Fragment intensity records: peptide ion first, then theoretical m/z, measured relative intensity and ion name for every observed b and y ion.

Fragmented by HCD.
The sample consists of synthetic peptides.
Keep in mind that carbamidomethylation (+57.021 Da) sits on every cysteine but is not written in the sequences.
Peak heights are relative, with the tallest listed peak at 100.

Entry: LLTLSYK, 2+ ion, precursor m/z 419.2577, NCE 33
mz=147.113 int=21.1 [y1], mz=227.175 int=21.9 [b2], mz=310.176 int=19.3 [y2], mz=328.223 int=2.4 [b3], mz=397.208 int=36.1 [y3], mz=510.292 int=12.9 [y4], mz=611.340 int=100.0 [y5], mz=724.424 int=36.3 [y6]

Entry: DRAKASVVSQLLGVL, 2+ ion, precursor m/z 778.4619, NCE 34
mz=132.102 int=24.6 [y1], mz=231.170 int=33.1 [y2], mz=272.135 int=10.3 [b2], mz=288.192 int=9.0 [y3], mz=343.172 int=8.3 [b3], mz=364.706 int=4.5 [b7^2], mz=401.276 int=14.9 [y4], mz=414.240 int=11.4 [b8^2]
mz=457.756 int=7.0 [b9^2], mz=471.267 int=24.6 [b4], mz=521.786 int=98.0 [b10^2], mz=542.305 int=25.2 [b5], mz=578.328 int=100.0 [b11^2], mz=629.337 int=16.4 [b6], mz=634.870 int=23.6 [b12^2], mz=663.380 int=46.4 [b13^2]
mz=712.915 int=14.0 [b14^2], mz=728.405 int=42.4 [b7], mz=827.473 int=65.8 [b8], mz=914.505 int=16.8 [b9], mz=1042.564 int=46.8 [b10], mz=1085.656 int=2.9 [y11], mz=1155.648 int=43.5 [b11], mz=1268.732 int=17.9 [b12]
mz=1325.754 int=37.4 [b13]

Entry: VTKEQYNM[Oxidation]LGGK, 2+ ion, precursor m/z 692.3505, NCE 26
mz=147.113 int=4.6 [y1], mz=201.123 int=11.7 [b2], mz=204.134 int=7.1 [y2], mz=261.156 int=22.0 [y3], mz=329.218 int=9.8 [b3], mz=374.240 int=7.4 [y4], mz=458.261 int=19.7 [b4], mz=521.275 int=5.2 [y5]
mz=586.320 int=11.8 [b5], mz=592.292 int=100.0 [y10^2], mz=619.298 int=1.4 [b11^2], mz=635.318 int=20.2 [y6], mz=642.816 int=58.4 [y11^2], mz=749.383 int=9.5 [b6], mz=798.381 int=27.7 [y7], mz=863.426 int=4.7 [b7]
mz=926.440 int=34.7 [y8], mz=1010.461 int=3.8 [b8], mz=1055.483 int=52.8 [y9], mz=1123.545 int=7.0 [b9], mz=1180.567 int=3.7 [b10], mz=1183.578 int=11.7 [y10], mz=1237.588 int=1.6 [b11]

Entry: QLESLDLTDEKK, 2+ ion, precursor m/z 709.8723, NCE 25
mz=147.113 int=19.8 [y1], mz=242.150 int=59.6 [b2], mz=275.208 int=32.5 [y2], mz=371.193 int=31.1 [b3], mz=404.250 int=27.4 [y3], mz=424.722 int=1.2 [y7^2], mz=458.225 int=8.3 [b4], mz=481.264 int=4.5 [y8^2]
mz=519.277 int=18.5 [y4], mz=524.780 int=26.2 [y9^2], mz=571.309 int=4.0 [b5], mz=589.301 int=22.5 [y10^2], mz=620.325 int=37.0 [y5], mz=636.820 int=5.4 [b11^2], mz=645.843 int=16.1 [y11^2], mz=686.336 int=11.2 [b6]
mz=733.409 int=52.9 [y6], mz=799.420 int=3.1 [b7], mz=848.436 int=85.8 [y7], mz=900.467 int=1.3 [b8], mz=961.520 int=29.4 [y8], mz=1015.494 int=6.2 [b9], mz=1048.552 int=68.1 [y9], mz=1144.537 int=4.7 [b10]
mz=1177.595 int=100.0 [y10], mz=1272.632 int=2.6 [b11], mz=1290.679 int=7.3 [y11]

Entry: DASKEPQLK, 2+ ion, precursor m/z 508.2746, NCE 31
mz=147.113 int=100.0 [y1], mz=187.071 int=32.9 [b2], mz=260.197 int=24.6 [y2], mz=371.727 int=11.0 [y6^2], mz=415.243 int=43.6 [y7^2], mz=450.761 int=27.2 [y8^2], mz=485.308 int=61.9 [y4], mz=531.241 int=26.6 [b5]
mz=614.351 int=41.7 [y5], mz=742.446 int=20.5 [y6], mz=756.352 int=27.5 [b7], mz=829.478 int=23.6 [y7]

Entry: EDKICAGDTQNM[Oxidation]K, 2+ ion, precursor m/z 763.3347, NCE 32
mz=147.113 int=29.9 [y1], mz=294.148 int=15.8 [y2], mz=373.172 int=32.0 [b3], mz=405.177 int=9.7 [y7^2], mz=408.191 int=30.6 [y3], mz=486.256 int=58.3 [b4], mz=536.250 int=12.1 [y4], mz=637.297 int=33.6 [y5]
mz=641.300 int=24.3 [y11^2], mz=646.286 int=11.1 [b5], mz=698.813 int=9.5 [y12^2], mz=717.324 int=11.4 [b6], mz=809.346 int=36.4 [y7], mz=880.383 int=38.7 [y8], mz=1040.414 int=100.0 [y9], mz=1153.498 int=36.9 [y10]

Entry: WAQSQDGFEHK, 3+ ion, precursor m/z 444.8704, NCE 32
mz=142.589 int=3.7 [y2^2], mz=147.113 int=26.0 [y1], mz=207.111 int=1.5 [y3^2], mz=258.124 int=30.5 [b2], mz=280.645 int=15.5 [y4^2], mz=284.172 int=92.1 [y2], mz=309.156 int=40.5 [y5^2], mz=366.669 int=8.0 [y6^2]
mz=386.182 int=15.2 [b3], mz=413.214 int=30.8 [y3], mz=430.698 int=2.0 [y7^2], mz=473.214 int=32.2 [b4], mz=474.215 int=20.8 [y8^2], mz=538.244 int=3.3 [y9^2], mz=560.283 int=26.9 [y4], mz=573.762 int=12.8 [y10^2]
mz=601.273 int=1.6 [b5], mz=617.304 int=100.0 [y5], mz=716.300 int=2.8 [b6], mz=732.331 int=92.6 [y6], mz=773.321 int=3.7 [b7], mz=860.390 int=11.2 [y7], mz=947.422 int=65.0 [y8]

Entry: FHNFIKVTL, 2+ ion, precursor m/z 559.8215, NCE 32
mz=132.102 int=6.9 [y1], mz=233.150 int=45.3 [y2], mz=285.135 int=100.0 [b2], mz=332.218 int=2.1 [y3], mz=394.216 int=0.9 [b6^2], mz=399.178 int=26.3 [b3], mz=443.750 int=8.6 [b7^2], mz=460.313 int=15.9 [y4]
mz=486.287 int=26.3 [y8^2], mz=494.274 int=7.1 [b8^2], mz=546.246 int=26.9 [b4], mz=573.397 int=4.9 [y5], mz=659.330 int=29.8 [b5], mz=720.465 int=3.8 [y6], mz=787.425 int=6.8 [b6], mz=834.508 int=12.2 [y7]
mz=886.493 int=8.2 [b7], mz=971.567 int=0.8 [y8], mz=987.541 int=1.4 [b8]

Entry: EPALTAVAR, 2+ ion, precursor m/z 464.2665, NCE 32
mz=175.119 int=12.5 [y1], mz=208.634 int=0.2 [y4^2], mz=227.103 int=5.0 [b2], mz=246.156 int=12.6 [y2], mz=259.158 int=1.0 [y5^2], mz=298.140 int=1.1 [b3], mz=315.700 int=0.8 [y6^2], mz=345.224 int=14.8 [y3]
mz=399.745 int=5.0 [y8^2], mz=411.224 int=0.5 [b4], mz=416.262 int=48.0 [y4], mz=517.309 int=100.0 [y5], mz=630.393 int=18.4 [y6], mz=701.430 int=28.8 [y7], mz=798.483 int=0.7 [y8]

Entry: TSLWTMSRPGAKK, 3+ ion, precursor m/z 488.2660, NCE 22
mz=147.113 int=1.6 [y1], mz=189.087 int=8.4 [b2], mz=302.171 int=1.6 [b3], mz=372.230 int=1.0 [y7^2], mz=437.750 int=2.5 [y8^2], mz=488.274 int=100.0 [y9^2], mz=500.319 int=1.6 [y5], mz=581.313 int=30.8 [y10^2]
mz=637.856 int=34.8 [y11^2], mz=658.843 int=0.6 [b12^2], mz=681.372 int=8.9 [y12^2]

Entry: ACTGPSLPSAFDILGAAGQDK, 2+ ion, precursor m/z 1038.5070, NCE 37
mz=147.113 int=6.2 [y1], mz=232.075 int=19.4 [b2], mz=262.140 int=21.6 [y2], mz=333.123 int=5.2 [b3], mz=390.144 int=5.5 [b4], mz=390.198 int=6.8 [y3], mz=447.220 int=51.3 [y4], mz=487.197 int=0.9 [b5]
mz=574.229 int=2.8 [b6], mz=589.294 int=30.8 [y6], mz=603.312 int=12.8 [y12^2], mz=646.315 int=100.0 [y7], mz=687.313 int=4.4 [b7], mz=695.354 int=4.2 [y14^2], mz=759.400 int=55.8 [y8], mz=872.484 int=35.6 [y9]
mz=987.511 int=13.5 [y10], mz=1134.579 int=12.8 [y11], mz=1205.616 int=8.9 [y12], mz=1292.648 int=8.8 [y13], mz=1389.701 int=68.1 [y14], mz=1502.785 int=2.1 [y15], mz=1589.817 int=1.5 [y16], mz=1686.870 int=1.2 [y17]

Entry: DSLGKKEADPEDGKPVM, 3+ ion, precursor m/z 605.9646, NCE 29
mz=150.058 int=10.9 [y1], mz=203.066 int=10.5 [b2], mz=249.127 int=2.6 [y2], mz=316.150 int=1.4 [b3], mz=346.180 int=20.4 [y3], mz=373.172 int=2.3 [b4], mz=379.706 int=1.4 [b7^2], mz=415.224 int=7.9 [b8^2]
mz=436.713 int=100.0 [y8^2], mz=472.738 int=80.2 [b9^2], mz=474.274 int=1.3 [y4], mz=494.226 int=3.3 [y9^2], mz=501.267 int=1.2 [b5], mz=521.264 int=3.3 [b10^2], mz=531.296 int=9.2 [y5], mz=585.786 int=12.6 [b11^2]
mz=643.299 int=9.0 [b12^2], mz=646.323 int=14.2 [y6], mz=658.314 int=2.5 [y12^2], mz=671.810 int=1.0 [b13^2], mz=722.361 int=1.5 [y13^2], mz=735.857 int=9.6 [b14^2], mz=750.872 int=9.8 [y14^2], mz=758.404 int=1.7 [b7]
mz=775.365 int=4.8 [y7], mz=784.384 int=1.1 [b15^2], mz=807.414 int=3.3 [y15^2], mz=829.441 int=5.3 [b8], mz=833.918 int=4.2 [b16^2], mz=872.418 int=23.2 [y8], mz=944.468 int=21.9 [b9], mz=987.445 int=0.8 [y9]
mz=1058.482 int=0.3 [y10], mz=1170.564 int=0.3 [b11]

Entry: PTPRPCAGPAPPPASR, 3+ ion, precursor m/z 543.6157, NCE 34
mz=175.119 int=5.7 [y1], mz=199.108 int=16.0 [b2], mz=264.150 int=12.8 [y5^2], mz=312.677 int=29.2 [y6^2], mz=333.188 int=1.6 [y3], mz=419.205 int=11.2 [b8^2], mz=430.241 int=14.6 [y4], mz=452.262 int=1.4 [b4]
mz=467.732 int=5.5 [b9^2], mz=503.250 int=8.2 [b10^2], mz=527.294 int=34.3 [y5], mz=551.777 int=3.6 [b11^2], mz=589.293 int=2.0 [y12^2], mz=600.303 int=1.2 [b12^2], mz=624.346 int=64.3 [y6], mz=667.343 int=1.0 [y13^2]
mz=695.383 int=8.0 [y7], mz=709.345 int=1.0 [b6], mz=715.870 int=100.0 [y14^2], mz=766.394 int=14.6 [y15^2], mz=780.382 int=4.2 [b7], mz=792.436 int=3.9 [y8], mz=837.404 int=29.8 [b8], mz=849.458 int=1.8 [y9]
mz=1005.493 int=15.8 [b10], mz=1177.578 int=3.4 [y12]

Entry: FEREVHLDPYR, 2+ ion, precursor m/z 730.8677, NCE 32
mz=175.119 int=12.3 [y1], mz=277.118 int=0.8 [b2], mz=338.182 int=0.6 [y2], mz=399.698 int=0.7 [b6^2], mz=400.706 int=0.5 [y6^2], mz=433.219 int=2.2 [b3], mz=435.235 int=100.0 [y3], mz=456.240 int=0.3 [b7^2]
mz=513.754 int=2.5 [b8^2], mz=514.762 int=0.2 [y8^2], mz=550.262 int=1.3 [y4], mz=562.262 int=2.0 [b4], mz=592.812 int=4.5 [y9^2], mz=643.812 int=0.4 [b10^2], mz=657.333 int=0.4 [y10^2], mz=661.330 int=1.2 [b5]
mz=663.346 int=1.5 [y5], mz=798.389 int=1.9 [b6], mz=800.405 int=2.2 [y6], mz=899.473 int=1.6 [y7], mz=911.473 int=2.0 [b7], mz=1026.500 int=59.7 [b8], mz=1028.516 int=1.7 [y8], mz=1286.616 int=1.0 [b10]